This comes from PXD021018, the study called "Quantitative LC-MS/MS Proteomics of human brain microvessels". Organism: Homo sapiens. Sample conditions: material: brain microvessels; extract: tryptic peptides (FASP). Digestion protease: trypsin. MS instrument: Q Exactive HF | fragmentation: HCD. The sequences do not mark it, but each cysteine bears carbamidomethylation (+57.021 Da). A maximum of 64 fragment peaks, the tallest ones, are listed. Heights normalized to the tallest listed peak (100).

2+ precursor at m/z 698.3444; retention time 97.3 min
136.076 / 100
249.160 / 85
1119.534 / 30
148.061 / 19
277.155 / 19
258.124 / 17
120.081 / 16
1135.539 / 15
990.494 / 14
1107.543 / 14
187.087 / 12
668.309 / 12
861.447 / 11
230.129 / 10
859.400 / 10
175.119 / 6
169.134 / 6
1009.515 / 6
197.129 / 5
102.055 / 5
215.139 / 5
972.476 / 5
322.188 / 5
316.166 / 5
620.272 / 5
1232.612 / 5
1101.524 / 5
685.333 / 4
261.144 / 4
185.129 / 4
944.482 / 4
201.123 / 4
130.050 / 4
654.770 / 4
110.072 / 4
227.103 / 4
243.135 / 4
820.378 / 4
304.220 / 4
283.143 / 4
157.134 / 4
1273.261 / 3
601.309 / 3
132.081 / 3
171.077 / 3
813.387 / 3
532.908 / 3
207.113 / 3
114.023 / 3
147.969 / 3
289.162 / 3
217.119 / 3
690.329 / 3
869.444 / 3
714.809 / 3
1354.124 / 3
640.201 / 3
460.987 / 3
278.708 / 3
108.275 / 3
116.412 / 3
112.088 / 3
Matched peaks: 102.055: imm(E), 112.088: imm(R-NH3), 120.081: imm(F), 130.050: y1-H2O, 136.076: imm(Y), 148.061: y1, 157.134: int. AI-CO, 185.129: int. AI, 243.135: y2-H2O, 249.160: a2, 261.144: y2, 277.155: b2, 316.166: int. PFA, 820.378: b6, 861.447: y7, 972.476: y8-H2O, 990.494: y8, 1101.524: y9-H2O, 1107.543: a9, 1119.534: y9, 1135.539: b9, 1232.612: y10
Rank 1: YLEEERPFAIE
Assignment confidence: 99%
Mods: none | Cleavages seen: 7 of 10 | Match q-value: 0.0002